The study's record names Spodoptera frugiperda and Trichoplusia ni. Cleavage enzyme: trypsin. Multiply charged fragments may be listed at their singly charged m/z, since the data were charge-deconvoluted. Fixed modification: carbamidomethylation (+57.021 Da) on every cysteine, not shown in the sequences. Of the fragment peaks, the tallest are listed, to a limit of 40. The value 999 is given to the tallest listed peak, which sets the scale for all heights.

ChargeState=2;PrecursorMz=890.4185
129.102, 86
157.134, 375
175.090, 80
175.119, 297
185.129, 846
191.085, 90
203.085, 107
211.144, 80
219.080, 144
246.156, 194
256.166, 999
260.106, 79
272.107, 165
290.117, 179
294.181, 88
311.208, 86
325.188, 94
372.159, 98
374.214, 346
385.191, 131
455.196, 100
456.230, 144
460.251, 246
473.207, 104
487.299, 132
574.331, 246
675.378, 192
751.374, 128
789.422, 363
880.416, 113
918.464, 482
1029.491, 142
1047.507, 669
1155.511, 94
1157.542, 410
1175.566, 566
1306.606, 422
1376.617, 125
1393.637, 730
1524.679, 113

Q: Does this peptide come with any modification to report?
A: Nope.

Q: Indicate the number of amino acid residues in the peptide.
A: Residues: 16.

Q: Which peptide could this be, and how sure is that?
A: ALAMSMQEENTSIQAR, 0.99

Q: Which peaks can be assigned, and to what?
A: a2 (157.134); int(AM-CO) (175.090); y1 (175.119); b2 (185.129); int(MS-CO) (191.085); int(AM) (203.085); int(MS) (219.080); y2 (246.156); b3 (256.166); int(MQ) (260.106); int(AMS-H2O) (272.107); int(AMS) (290.117); y3 (374.214); b5-H2O (456.230); y4 (487.299); y5 (574.331); y6 (675.378); y7 (789.422); y8 (918.464); y9-H2O (1029.491); y9 (1047.507); y10 (1175.566); y11 (1306.606); y12-NH3 (1376.617); y12 (1393.637); y13 (1524.679)

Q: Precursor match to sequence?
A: The deviation from the calculated m/z of 890.4218 is -3.7 ppm.

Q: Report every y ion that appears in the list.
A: y1, y2, y3, y4, y5, y6, y7, y8, y9, y10, y11, y12 and y13.